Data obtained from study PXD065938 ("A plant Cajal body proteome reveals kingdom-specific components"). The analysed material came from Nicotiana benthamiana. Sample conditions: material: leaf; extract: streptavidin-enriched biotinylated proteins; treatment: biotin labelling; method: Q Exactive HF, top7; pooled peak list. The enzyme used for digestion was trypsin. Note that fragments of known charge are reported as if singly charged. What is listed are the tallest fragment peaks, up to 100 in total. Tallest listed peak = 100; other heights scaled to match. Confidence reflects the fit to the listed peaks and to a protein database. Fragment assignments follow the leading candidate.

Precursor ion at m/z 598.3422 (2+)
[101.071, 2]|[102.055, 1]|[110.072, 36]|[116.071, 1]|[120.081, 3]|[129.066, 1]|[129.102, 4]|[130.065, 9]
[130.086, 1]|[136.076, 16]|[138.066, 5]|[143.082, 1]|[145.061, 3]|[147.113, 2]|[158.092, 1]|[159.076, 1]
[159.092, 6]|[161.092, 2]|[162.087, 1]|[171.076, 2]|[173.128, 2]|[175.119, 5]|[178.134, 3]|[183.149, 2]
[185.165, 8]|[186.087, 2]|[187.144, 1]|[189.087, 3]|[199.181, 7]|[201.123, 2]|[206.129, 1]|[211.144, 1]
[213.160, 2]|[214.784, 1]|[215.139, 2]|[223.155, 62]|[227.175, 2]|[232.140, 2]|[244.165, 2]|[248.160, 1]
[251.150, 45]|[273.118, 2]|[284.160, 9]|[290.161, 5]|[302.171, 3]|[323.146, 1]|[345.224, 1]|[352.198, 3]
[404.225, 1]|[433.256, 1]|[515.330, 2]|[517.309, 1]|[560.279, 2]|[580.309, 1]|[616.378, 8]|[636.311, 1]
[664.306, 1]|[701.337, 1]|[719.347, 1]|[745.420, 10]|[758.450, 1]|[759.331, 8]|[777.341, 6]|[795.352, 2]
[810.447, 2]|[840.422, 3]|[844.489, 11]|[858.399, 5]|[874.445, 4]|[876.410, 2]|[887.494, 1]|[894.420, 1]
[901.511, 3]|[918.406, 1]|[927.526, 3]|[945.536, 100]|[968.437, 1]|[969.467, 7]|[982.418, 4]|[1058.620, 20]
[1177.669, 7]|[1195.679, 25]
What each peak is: [(175.119, "y1"), (232.140, "y2"), (345.224, "y3"), (515.330, "y5"), (616.378, "y6"), (745.420, "y7"), (844.489, "y8"), (945.536, "y9"), (1058.620, "y10"), (251.150, "b2"), (352.198, "b3"), (580.309, "b5"), (158.092, "y1-NH3"), (927.526, "y9-H2O"), (433.256, "b4-H2O"), (223.155, "a2"), (1195.679, "precursor"), (159.076, "int. TG"), (173.128, "int. TV-CO"), (187.144, "int. IT-CO"), (199.181, "int. LI-CO"), (201.123, "int. TV"), (215.139, "int. IT"), (227.175, "int. LI"), (102.055, "E immonium"), (110.072, "H immonium")]
Best candidate: HITVETGLIGR 0.99
Bond coverage: 9 of 10
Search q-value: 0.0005